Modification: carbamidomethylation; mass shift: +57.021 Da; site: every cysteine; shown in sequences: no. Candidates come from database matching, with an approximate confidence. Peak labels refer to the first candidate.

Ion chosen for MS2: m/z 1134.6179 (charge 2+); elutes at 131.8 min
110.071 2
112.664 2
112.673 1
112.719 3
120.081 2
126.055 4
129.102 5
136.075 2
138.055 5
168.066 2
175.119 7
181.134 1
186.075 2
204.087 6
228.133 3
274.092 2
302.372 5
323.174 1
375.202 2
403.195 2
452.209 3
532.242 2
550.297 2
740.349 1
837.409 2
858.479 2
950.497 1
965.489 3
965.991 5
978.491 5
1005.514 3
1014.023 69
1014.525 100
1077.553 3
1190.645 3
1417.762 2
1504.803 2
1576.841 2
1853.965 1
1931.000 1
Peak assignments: {"Imm-F": 120.081, "y1": 175.119, "int(PPGA)": 323.174, "int(PPGAE)": 452.209, "y4": 550.297, "b10": 965.489, "y8": 978.491, "y19-NH3++": 1005.514, "y19++": 1014.023, "y19++ M+1": 1014.525, "y9": 1077.553, "y10": 1190.645, "y12": 1417.762, "y13": 1504.803}
Best hit: KIPPGAEASNILVGELEFLDR
Probability correct: 90%
Modified residues: none
Molecular formula: C102H166N26O32
Precursor error: +2.2 ppm
Explained intensity: 75%
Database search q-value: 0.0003
Measured neutral mass: 2267.221 Da
Order not shown by the fragments: K1-I2, P3-A8, G14-E17, F18-D20

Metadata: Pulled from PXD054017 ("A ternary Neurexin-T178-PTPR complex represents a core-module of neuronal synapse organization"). The study covers Mus musculus and Rattus norvegicus. Experimental condition: material: brain membrane fraction; treatment: none (input membranes); method: Q Exactive HF-X, HCD top25. Proteins were cut into peptides with trypsin. Fragmentation by HCD.